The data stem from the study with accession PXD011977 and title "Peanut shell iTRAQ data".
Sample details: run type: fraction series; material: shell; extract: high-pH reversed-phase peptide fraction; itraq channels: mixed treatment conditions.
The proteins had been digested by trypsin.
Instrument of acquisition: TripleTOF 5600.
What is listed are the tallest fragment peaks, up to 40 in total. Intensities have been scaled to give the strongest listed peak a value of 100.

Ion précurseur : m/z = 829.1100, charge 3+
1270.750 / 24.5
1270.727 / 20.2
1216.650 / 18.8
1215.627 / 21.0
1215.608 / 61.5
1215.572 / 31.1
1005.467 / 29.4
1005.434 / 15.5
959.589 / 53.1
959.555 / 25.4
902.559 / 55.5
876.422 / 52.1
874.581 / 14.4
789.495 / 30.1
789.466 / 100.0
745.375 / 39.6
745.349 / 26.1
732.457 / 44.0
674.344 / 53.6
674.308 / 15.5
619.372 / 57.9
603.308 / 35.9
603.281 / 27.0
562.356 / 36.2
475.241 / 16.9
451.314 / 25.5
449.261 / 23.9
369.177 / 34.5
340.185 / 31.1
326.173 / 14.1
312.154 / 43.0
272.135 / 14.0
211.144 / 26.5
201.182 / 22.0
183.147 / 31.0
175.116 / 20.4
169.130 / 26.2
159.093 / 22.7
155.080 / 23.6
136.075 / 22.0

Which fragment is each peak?
y(1) 175.116
y(3) 475.241
y(5) 603.308
y(6) 674.344
y(7) 745.375
y(8) 876.422
y(9) 1005.467
y(11) 1215.608
b(2) 449.261
b(3) 562.356
b(4) 619.372
b(5) 732.457
b(6) 789.466
b(7) 902.559
b(8) 959.589
b(11) 1270.727
y(2)-NH3 272.135
internal-GP 155.080
internal-PL 211.144
internal-PVD 312.154
internal-DPL 326.173
internal-PLE 340.185
internal-GPVD 369.177
W immonium 159.093

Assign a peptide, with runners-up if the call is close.
* (itraq8)-SGLGLGLGPVDPLEMAAGAWNR	99%

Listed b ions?
b2, b3, b4, b5, b6, b7, b8 and b11.

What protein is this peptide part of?
Isochorismatase-like domain-containing protein (Ahy_B09g094918, A0A444XCK0), residues 64 to 85; it is shared, with other genes numbering 1.